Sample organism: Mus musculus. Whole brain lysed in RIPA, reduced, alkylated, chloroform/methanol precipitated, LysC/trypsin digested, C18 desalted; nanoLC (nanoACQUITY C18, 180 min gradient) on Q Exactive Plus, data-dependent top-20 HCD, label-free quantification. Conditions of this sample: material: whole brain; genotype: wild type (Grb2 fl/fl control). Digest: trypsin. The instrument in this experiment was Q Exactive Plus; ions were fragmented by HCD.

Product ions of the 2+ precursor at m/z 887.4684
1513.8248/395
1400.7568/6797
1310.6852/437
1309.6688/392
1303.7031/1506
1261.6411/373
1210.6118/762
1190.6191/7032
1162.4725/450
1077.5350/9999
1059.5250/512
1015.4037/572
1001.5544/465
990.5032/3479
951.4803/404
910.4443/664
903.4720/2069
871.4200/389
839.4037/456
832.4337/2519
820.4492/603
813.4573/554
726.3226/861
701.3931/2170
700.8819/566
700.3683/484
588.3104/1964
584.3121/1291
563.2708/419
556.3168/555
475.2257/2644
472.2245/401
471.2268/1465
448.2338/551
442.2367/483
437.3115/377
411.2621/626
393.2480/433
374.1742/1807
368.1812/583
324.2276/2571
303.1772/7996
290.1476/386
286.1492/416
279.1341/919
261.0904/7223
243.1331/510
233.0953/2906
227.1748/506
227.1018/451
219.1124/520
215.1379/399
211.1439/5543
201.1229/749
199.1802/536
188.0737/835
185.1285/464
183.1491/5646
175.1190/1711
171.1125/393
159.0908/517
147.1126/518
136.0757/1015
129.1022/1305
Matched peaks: 175.1190 = y1 +R, 303.1772 = y2 +Q, 475.2257 = y4 +GD, 588.3104 = y5 +I, 701.3931 = y6 +L, 832.4337 = y7 +M, 903.4720 = y8 +A, 990.5032 = y9 +S, 1077.5350 = y10 +S, 1190.6191 = y11 +I, 1303.7031 = y12 +I, 1400.7568 = y13 +P, 700.8819 = y13^2, 261.0904 = b2 +ME, 374.1742 = b3 +L, 471.2268 = b4 +P, 584.3121 = b5 +I, 286.1492 = y2-NH3, 1059.5250 = y10-H2O, 233.0953 = a2, 556.3168 = a5, 171.1125 = internal IG, 183.1491 = internal LP-CO, 199.1802 = internal II-CO, 201.1229 = internal IS, 211.1439 = internal LP, 215.1379 = internal EL-CO, 227.1748 = internal II, 243.1331 = internal EL, 324.2276 = internal LPI, 411.2621 = internal PIIS, 437.3115 = internal LPII
Candidates, best first:
#1 MELPIISSAMLIGDQR (very high, 99%)
Modifications: none | Elemental formula: C76H132N20O24S2 | Monoisotopic mass: 1772.9165 Da | Precursor mass error: +3.3 ppm | Bonds covered: 13 of 15 | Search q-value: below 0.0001 | Protein: Long-chain-fatty-acid--CoA ligase ACSBG1 (Acsbg1, Q99PU5) | Position in protein: 586-601 | Taxon: Mus musculus | Precursor neutral mass: 1772.922 Da